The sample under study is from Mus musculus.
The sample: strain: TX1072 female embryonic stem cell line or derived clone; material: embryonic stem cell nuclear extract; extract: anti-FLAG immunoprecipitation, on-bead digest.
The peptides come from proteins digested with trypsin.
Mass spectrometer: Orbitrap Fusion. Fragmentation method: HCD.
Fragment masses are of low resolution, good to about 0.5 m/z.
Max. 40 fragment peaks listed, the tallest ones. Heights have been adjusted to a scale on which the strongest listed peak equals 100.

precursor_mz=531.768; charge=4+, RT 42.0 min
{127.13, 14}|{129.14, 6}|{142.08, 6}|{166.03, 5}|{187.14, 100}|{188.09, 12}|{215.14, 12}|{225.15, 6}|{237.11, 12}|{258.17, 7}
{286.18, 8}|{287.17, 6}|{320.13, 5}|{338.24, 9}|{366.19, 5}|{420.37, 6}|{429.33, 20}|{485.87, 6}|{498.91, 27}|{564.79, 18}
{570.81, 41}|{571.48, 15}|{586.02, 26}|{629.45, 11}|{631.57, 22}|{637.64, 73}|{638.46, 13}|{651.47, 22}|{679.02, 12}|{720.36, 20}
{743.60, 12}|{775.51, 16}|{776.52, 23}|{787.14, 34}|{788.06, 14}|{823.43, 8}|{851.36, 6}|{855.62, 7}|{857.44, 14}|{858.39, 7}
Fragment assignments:
y7+	720.36
y8+	857.44
y8++	429.33
y9++	485.87
y11++	586.02
y12++	651.47
y14++	743.60
y15++	787.14
y16++	855.62
y16+++	570.81
y18+++	637.64
b2+	215.14
b6++	320.13
b8+	823.43
y1-H2O+	129.14
y2-H2O+	258.17
a2+	187.14
y8+ isotope	858.39
Interpretation: DVSLHSALMEAIHSSGGREK
Match confidence: confident
Modifications: none; Formula: C88H146N28O31S; Theoretical neutral mass: 2123.0430 Da; Explained intensity: 61%; Backbone bonds with an ion: 9 of 19; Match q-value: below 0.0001; Source protein: Protein cordon-bleu (Cobl, Q5NBX1); Position in protein: 1182-1201; Observed mass: 2123.043 Da